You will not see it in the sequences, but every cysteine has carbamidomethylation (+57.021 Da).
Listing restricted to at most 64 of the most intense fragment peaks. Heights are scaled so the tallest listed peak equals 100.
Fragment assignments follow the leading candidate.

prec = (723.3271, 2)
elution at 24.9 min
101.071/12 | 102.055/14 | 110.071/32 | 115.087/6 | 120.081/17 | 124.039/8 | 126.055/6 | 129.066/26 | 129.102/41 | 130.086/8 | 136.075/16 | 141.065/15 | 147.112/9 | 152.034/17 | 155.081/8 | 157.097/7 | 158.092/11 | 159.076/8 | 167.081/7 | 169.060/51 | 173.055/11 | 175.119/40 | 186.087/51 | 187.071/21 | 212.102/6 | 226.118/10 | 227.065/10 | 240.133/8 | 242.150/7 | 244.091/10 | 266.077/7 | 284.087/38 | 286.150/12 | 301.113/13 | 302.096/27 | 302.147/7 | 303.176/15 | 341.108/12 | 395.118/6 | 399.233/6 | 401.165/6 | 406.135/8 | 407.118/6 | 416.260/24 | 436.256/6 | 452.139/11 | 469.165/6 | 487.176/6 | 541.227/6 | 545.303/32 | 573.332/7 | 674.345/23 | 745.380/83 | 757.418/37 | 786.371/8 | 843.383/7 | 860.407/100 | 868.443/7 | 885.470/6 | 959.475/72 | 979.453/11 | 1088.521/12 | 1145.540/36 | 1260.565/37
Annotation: 175.119: y1 | 303.176: y2 | 416.260: y3 | 545.303: y4 | 674.345: y5 | 745.380: y6 | 860.407: y7 | 959.475: y8 | 1088.521: y9 | 1145.540: y10 | 1260.565: y11 | 186.087: b2 | 301.113: b3 | 487.176: b5 | 286.150: y2-17 | 399.233: y3-17 | 843.383: y7-17 | 169.060: b2-17 | 284.087: b3-17 | 341.108: b4-17 | 469.165: b5-18 | 158.092: a2 | 159.076: GE-28 internal | 173.055: DG internal | 187.071: GE internal | 242.150: LQ internal | 244.091: QD internal | 302.096: DGE internal | 401.165: DGEV internal | 101.071: Imm-Q | 102.055: Imm-E
Ranked matches:
1) GQDGEVDAEELQR - 0.99
PTMs: none
Formula: C57H92N18O26
Calculated mass: 1444.6430 Da
Precursor mass error: -2.3 ppm
Share of listed intensity explained: 67%
Protein: Grancalcin (GCA, P28676)
Position in protein: 63-75
Precursor neutral mass: 1444.640 Da
Stretches of unproven order: G1-Q2

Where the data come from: This one is from Homo sapiens. Recorded for this sample: material: peripheral blood mononuclear cells; treatment: inflammatory stimulation plus dexamethasone; extract: cytoplasmic proteins. MS2 fragmentation method: HCD.